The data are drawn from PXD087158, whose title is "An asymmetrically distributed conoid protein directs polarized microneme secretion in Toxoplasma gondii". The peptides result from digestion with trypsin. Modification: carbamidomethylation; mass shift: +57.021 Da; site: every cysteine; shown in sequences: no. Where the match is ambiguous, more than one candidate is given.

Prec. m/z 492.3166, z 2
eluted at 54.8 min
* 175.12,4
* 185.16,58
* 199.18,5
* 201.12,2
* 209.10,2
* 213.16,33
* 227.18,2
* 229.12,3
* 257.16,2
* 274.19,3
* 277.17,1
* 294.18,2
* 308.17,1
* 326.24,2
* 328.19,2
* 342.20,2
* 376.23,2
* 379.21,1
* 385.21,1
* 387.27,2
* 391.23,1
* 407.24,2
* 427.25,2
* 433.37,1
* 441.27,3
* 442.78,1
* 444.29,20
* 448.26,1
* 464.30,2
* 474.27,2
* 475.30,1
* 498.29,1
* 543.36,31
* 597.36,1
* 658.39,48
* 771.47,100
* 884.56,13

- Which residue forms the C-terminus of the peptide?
  The residue is arginine (R).

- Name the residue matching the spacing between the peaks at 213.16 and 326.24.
  The gap amounts to 113.08; the matching residue is leucine or isoleucine (L/I) at residue mass 113.08.

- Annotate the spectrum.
  y1 +R: 175.12
y2 +V: 274.19
y3 +I: 387.27
y4 +G: 444.29
y5 +V: 543.36
y6 +D: 658.39
y7 +L: 771.47
y8 +L: 884.56
y8++: 442.78
b2 +VL: 213.16
b3 +L: 326.24
b4 +D: 441.27
b6 +VG: 597.36
y2-NH3: 257.16
a2: 185.16
internal LL-CO: 199.18
internal LD-CO: 201.12
internal LL: 227.18
internal LD: 229.12
internal LDV: 328.19
internal LLD: 342.20
internal LDVG: 385.21

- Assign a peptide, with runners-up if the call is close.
  VLLDVGIVR
Est. probability: 0.99
Could also be: none in contention

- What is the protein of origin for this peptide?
  Ribosomal protein RPL5 (RPL5, A0A125YYH8), residues 143 to 151.

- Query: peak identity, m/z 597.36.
  m/z 597.36 represents b6, namely the first 6 residues (VLLDVG), charge 1+.